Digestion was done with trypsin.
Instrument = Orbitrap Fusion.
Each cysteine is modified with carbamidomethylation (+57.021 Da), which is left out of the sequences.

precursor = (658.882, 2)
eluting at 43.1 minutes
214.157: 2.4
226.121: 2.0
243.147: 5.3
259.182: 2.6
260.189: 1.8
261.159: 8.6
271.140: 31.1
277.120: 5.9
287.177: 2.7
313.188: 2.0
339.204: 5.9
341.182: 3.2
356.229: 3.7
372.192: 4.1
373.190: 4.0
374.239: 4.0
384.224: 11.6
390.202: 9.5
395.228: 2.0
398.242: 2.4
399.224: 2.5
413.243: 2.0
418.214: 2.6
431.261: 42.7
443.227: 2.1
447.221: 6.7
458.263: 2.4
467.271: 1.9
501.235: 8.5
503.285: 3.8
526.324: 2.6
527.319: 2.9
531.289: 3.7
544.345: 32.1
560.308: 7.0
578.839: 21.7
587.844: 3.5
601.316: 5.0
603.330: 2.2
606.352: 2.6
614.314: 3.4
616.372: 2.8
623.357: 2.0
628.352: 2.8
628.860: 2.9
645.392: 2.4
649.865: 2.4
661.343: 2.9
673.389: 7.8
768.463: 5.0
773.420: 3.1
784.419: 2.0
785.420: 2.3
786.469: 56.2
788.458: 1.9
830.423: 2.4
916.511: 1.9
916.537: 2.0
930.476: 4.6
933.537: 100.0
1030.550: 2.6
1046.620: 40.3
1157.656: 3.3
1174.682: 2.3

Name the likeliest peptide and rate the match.
AAQIFEILGLNK (high, 99%)

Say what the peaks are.
a3 (243.15); y2 (261.16); b3 (271.14); internal-FE (277.12); internal-AQI (313.19); y3-H2O (356.23); internal-IFE-H2O (372.19); y3 (374.24); b4 (384.22); internal-IFE (390.20); internal-LGLN (398.24); y4 (431.26); y8-H2O²⁺ (458.26); y8²⁺ (467.27); internal-IFEI (503.29); y5-NH3 (527.32); b5 (531.29); y5 (544.35); y10-H2O²⁺ (578.84); y10²⁺ (587.84); y11²⁺ (623.36); y7-H2O (768.46); b7 (773.42); y7 (786.47); y8-NH3 (916.51); y8 (933.54); y9 (1046.62); y10-NH3 (1157.66); y10 (1174.68)

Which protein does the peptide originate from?
Glutamate synthase [NADPH] large chain (NU08_2382, A0A444VXR8, Flavobacterium anhuiense), residues 781 to 792; it is shared, with other genes numbering 2.

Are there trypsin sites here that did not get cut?
Missed cleavages: none.

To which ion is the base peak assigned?
m/z 933.537 = y8; the last 8 residues (FEILGLNK), charge 1+.